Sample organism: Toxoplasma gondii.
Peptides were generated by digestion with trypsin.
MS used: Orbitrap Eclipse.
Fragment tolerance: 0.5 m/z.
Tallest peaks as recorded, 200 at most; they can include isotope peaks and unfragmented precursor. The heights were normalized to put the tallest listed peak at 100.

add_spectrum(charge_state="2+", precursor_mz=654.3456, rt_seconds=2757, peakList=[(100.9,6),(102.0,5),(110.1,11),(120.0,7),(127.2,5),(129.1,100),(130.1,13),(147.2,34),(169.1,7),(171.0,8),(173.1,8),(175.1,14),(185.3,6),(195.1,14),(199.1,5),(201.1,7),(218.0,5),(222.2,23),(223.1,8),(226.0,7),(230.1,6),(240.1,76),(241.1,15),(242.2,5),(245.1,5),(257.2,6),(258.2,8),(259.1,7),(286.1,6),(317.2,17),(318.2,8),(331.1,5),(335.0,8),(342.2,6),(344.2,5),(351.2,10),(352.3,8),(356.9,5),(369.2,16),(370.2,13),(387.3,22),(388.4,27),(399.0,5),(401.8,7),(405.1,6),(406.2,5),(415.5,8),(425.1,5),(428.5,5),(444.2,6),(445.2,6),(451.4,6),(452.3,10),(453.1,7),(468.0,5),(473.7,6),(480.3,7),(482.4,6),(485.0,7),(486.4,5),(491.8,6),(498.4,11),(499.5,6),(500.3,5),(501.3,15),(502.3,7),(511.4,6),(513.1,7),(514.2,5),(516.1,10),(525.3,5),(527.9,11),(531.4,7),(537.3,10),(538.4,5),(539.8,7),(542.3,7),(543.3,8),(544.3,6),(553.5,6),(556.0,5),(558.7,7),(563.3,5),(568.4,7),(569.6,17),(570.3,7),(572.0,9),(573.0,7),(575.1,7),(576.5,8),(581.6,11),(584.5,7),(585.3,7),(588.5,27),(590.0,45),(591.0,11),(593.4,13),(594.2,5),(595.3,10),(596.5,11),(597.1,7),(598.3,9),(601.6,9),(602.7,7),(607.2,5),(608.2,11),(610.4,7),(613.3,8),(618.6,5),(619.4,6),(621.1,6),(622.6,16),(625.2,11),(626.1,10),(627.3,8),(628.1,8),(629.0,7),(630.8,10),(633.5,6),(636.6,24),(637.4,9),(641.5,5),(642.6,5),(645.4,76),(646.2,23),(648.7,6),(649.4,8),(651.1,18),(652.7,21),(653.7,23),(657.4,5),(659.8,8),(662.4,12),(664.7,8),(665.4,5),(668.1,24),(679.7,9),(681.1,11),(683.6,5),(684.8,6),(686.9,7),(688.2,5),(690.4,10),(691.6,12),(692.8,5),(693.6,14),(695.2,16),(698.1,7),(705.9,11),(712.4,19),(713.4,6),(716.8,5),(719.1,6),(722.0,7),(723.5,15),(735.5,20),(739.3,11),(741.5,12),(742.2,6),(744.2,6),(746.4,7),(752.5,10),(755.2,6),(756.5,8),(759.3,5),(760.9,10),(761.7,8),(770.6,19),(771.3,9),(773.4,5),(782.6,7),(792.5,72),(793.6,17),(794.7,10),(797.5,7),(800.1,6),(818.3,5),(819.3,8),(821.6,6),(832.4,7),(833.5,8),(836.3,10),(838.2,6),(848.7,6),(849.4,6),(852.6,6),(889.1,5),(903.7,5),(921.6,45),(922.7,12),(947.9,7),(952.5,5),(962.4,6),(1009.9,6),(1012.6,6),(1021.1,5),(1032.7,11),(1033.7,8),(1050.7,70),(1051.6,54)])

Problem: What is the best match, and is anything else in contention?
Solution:
1. EKEEGFSLAGLK: firm

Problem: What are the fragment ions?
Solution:
129.1	y1-H2O
645.4	prec-H2O++
240.1	b2-H2O
792.5	y8
1050.7	y10
1051.6	y10 M+1
590.0	y11++
921.6	y9
147.2	y1
588.5	y6
388.4	y4
387.3	b3
735.5	y7
317.2	y3
793.6	y8 M+1
369.2	b3-H2O
501.3	y5
922.7	y9 M+1
258.2	b2
502.3	y5 M+1